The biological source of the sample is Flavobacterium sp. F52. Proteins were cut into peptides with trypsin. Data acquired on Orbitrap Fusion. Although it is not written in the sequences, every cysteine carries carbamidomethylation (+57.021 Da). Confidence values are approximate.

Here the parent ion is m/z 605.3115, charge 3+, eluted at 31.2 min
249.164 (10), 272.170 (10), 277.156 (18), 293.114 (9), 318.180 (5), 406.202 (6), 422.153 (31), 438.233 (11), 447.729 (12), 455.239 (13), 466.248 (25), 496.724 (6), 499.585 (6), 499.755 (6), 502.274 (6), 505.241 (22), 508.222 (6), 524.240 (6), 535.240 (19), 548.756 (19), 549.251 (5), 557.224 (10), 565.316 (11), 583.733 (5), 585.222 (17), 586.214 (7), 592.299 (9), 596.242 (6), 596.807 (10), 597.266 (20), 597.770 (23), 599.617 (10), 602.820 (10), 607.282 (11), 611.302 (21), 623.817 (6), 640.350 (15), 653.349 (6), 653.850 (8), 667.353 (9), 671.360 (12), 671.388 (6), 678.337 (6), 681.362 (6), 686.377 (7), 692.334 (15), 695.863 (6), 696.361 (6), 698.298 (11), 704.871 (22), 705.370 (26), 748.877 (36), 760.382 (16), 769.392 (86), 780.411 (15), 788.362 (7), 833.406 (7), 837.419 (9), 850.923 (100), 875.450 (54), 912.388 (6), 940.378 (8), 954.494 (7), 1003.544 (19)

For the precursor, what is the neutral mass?
1812.913 Da, which is the difference m/z − 1.00728 multiplied by 3.

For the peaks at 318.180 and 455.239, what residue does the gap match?
A residue mass of 137.059, that of histidine (H), matches the observed gap of 137.059.

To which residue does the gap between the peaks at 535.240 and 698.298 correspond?
Difference 163.058, in line with tyrosine (Y) (residue mass 163.063).

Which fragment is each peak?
{"318.180": "y(2)+", "455.239": "y(3)+", "592.299": "y(4)+", "875.450": "y(7)+", "438.233": "y(7)++", "1003.544": "y(8)+", "502.274": "y(8)++", "640.350": "y(10)++", "704.871": "y(11)++", "769.392": "y(12)++", "850.923": "y(13)++", "277.156": "b(2)+", "406.202": "b(3)+", "535.240": "b(4)+", "698.298": "b(5)+", "748.877": "b(12)++", "760.382": "y(6)-H2O+", "695.863": "y(11)-H2O++", "696.361": "y(11)-NH3++", "602.820": "b(10)-H2O++", "293.114": "int(YE)", "422.153": "int(YEE)", "585.222": "int(YEEY)", "671.360": "int(PSVHHL)", "705.370": "y(11)++ isotope"}

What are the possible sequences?
IYEEYIKPSVHHLW (99%)

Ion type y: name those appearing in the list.
y2, y3, y4, y7, y8, y10, y11, y12 and y13.

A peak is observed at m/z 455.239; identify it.
At m/z 455.239 the ion is y(3)+, which denotes the last 3 residues (HLW), charge 1+.

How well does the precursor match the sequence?
Calculated m/z: 605.3139; error: -4.0 ppm.